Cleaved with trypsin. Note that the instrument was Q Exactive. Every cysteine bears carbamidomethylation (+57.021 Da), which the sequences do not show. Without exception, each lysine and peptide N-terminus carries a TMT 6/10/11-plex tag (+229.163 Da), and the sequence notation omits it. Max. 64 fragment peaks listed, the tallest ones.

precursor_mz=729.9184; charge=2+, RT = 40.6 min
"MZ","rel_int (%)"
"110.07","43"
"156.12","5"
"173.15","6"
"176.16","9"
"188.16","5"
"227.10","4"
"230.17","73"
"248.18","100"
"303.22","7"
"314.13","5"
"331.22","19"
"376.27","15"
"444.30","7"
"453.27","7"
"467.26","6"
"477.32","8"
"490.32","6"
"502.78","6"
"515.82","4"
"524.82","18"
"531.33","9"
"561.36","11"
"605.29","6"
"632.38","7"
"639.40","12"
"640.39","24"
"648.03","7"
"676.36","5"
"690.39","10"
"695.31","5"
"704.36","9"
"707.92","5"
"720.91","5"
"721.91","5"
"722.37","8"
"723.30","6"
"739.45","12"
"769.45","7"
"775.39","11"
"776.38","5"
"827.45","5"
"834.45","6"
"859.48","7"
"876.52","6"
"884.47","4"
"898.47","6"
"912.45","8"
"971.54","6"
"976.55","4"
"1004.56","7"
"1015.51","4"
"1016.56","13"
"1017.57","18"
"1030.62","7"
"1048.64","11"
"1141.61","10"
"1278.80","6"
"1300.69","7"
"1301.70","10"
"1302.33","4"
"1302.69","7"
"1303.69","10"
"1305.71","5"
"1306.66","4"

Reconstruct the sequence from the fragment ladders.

The 2+ precursor ion, m/z 729.9184, has neutral mass 1457.822 Da.

y ions: C-terminus first, starting mass water plus a proton (19.018):
y1 376.27: +357.25 = K(+229.16)
y2 490.32: +114.05 = N
y3 561.36: +71.04 = A
y4 690.39: +129.03 = E
y5 827.45: +137.06 = H
y7 1015.51: +188.06 = a gap, perhaps G + M, or S + T
From the final y ion to the whole peptide (MH+): 443.32 = an unassigned stretch

The b-ion series, read from the N-terminus, with a start of 1.007 (one proton):
b1 331.22: +330.21 = T with the terminal +229.16
b2 444.30: +113.08 = L/I
b3 531.33: +87.03 = S
b4 632.38: +101.05 = T
b5 769.45: +137.07 = H

TISTHEANK, calculated mass 1457.824 Da, is the peptide that was matched. Note that the steps do not separate L from I.

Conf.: 99%
Assigned peaks:
whole tag: 230.17
H immonium: 110.07
b1: 331.22
y1: 376.27
y3: 561.36
y4: 690.39
b3: 531.33
b2: 444.30
a1: 303.22
b4: 632.38
b5: 769.45
b6: 898.47
y2: 490.32
y5: 827.45
precursor-H2O²⁺: 720.91
y7: 1015.51